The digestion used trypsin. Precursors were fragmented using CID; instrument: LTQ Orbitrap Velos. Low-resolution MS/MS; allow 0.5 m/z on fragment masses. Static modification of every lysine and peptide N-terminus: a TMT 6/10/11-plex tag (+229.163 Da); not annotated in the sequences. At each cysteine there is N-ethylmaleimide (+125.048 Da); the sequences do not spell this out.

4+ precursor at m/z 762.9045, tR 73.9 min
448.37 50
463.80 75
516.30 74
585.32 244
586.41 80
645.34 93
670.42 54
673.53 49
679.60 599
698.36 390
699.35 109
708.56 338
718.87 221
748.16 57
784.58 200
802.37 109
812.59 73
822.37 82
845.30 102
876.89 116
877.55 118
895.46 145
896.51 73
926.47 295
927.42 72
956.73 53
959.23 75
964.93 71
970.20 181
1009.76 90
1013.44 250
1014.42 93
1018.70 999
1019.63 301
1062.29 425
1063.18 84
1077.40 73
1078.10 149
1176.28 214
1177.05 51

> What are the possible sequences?
GSPGGLCSPSVEEKLEHLENQVR (confident, 99%)

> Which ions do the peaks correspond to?
1018.70	y15^2
679.60	y15^3
1062.29	y16^2
698.36	b6
708.56	y16^3
926.47	b7 or y13^2
1013.44	b8
585.32	b5
1176.28	y17^2
784.58	y17^3
970.20	y14^2
895.46	y7
876.89	y12^2
802.37	b18^3
699.35	b6+i
845.30	b19^3
1014.42	b8+i
645.34	y5
1009.76	y15-18^2
822.37	y18^3
586.41	b5+i
463.80	b7^2
516.30	y4
812.59	y11^2
896.51	y7+i
748.16	y10^2
670.42	a6
956.73	b14^2
448.37	y7^2

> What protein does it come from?
BRI3-binding protein (Bri3bp, Q8BXV2), residues 212 to 234.

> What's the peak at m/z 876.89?
Identity of m/z 876.89: y12^2 - the last 12 residues (EEKLEHLENQVR), charge 2+.

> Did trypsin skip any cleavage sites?
missed=1; after K14.

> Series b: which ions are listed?
b5, b6, b7, b8, b14, b18 and b19.